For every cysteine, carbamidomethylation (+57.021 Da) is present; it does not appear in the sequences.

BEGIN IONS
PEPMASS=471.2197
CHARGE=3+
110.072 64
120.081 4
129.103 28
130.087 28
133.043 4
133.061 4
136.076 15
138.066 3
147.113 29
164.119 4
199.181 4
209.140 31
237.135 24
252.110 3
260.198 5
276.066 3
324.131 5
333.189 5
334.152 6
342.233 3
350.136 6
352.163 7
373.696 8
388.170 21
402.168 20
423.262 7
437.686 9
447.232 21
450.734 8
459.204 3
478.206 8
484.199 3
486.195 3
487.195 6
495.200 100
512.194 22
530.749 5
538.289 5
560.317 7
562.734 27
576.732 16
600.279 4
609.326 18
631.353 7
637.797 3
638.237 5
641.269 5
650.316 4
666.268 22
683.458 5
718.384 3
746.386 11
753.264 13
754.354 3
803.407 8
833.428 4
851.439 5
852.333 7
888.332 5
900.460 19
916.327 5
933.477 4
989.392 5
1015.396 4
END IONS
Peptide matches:
* HVDCPGHADYIK	99%
Modifications: only the fixed ones | Chemical formula: C61H90N18O19S | Theoretical neutral mass: 1410.6350 Da | Precursor mass error: +1.6 ppm | Bond coverage: 11 of 11
Annotated peaks:
imm H	110.072
y1-18	129.103
y1-17	130.087
imm C(cam)	133.043
imm Y	136.076
y1	147.113
a2	209.140
b2	237.135
y2	260.198
int DC	276.066
int HAD	324.131
b3-18	334.152
int ADY	350.136
b3	352.163
y6^2	373.696
b7^2	402.168
y3	423.262
b8^2	437.686
y8^2	450.734
int PGHAD	478.206
a4	484.199
b9-18^2	486.195
int HADY	487.195
b9^2	495.200
b4	512.194
y9^2	530.749
y4	538.289
b10^2	576.732
y5	609.326
y11^2	637.797
int PGHADY	641.269
b6	666.268
y6	746.386
y7	803.407
y8	900.460
b9	989.392

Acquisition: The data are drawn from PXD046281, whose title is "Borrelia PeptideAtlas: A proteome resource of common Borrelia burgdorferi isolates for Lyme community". In terms of species, the sample is from Borreliella burgdorferi. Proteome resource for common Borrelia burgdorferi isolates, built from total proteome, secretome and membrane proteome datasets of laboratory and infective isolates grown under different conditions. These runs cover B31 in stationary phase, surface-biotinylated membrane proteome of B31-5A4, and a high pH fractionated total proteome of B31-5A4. Recorded for this sample: run type: fraction series; strain: B31-5A4; extract: total proteome, high pH reversed-phase fractionation; fraction: fraction 10.